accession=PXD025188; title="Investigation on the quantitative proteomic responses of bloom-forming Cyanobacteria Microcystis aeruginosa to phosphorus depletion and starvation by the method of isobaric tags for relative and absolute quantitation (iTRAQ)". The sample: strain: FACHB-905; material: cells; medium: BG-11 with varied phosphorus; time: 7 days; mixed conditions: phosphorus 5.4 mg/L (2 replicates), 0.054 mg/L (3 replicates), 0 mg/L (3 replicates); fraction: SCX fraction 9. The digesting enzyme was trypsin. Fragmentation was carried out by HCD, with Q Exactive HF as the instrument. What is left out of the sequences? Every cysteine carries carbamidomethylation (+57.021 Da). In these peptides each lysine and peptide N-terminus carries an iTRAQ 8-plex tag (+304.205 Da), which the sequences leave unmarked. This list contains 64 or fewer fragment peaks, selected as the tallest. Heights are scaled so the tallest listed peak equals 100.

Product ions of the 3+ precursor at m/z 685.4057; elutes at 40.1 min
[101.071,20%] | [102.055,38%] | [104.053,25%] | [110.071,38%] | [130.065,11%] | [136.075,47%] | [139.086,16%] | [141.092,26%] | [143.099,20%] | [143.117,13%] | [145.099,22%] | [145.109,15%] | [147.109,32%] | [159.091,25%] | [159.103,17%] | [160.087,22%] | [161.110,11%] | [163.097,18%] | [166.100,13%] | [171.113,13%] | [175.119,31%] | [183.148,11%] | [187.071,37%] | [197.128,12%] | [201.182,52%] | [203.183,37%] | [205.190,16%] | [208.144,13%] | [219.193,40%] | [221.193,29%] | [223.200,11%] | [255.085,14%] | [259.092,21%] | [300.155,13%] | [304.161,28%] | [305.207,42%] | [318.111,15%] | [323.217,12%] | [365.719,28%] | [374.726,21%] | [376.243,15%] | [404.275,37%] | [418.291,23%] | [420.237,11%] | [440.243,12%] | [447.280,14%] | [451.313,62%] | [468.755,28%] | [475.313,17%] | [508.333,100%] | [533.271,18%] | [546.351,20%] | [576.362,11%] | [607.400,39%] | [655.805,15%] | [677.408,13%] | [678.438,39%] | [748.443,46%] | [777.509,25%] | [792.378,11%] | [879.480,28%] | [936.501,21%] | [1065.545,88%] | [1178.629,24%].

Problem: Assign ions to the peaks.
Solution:
451.313	y1 +K
508.333	y2 +G
607.400	y3 +V
678.438	y4 +A
777.509	y5 +V
404.275	b1 +V
475.313	b2 +A
576.362	b3 +T
677.408	b4 +T
748.443	b5 +A
879.480	b6 +M
936.501	b7 +G
1065.545	b8 +E
1178.629	b9 +L
300.155	int. GEL
102.055	Imm-E
104.053	Imm-M
305.207	whole tag

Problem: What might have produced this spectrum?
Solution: VATTAMGELVVAVGK - 99%

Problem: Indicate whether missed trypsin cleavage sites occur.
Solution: The peptide contains none.

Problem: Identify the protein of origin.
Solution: Transketolase, central region (MAE_41400, B0JR93), residues 388 to 402.

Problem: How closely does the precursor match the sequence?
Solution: By calculation the m/z is 685.4095, which means an error of -5.5 ppm.

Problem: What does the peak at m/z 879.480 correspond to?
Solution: The ion b6 accounts for m/z 879.480: the first 6 residues (VATTAM), charge 1+.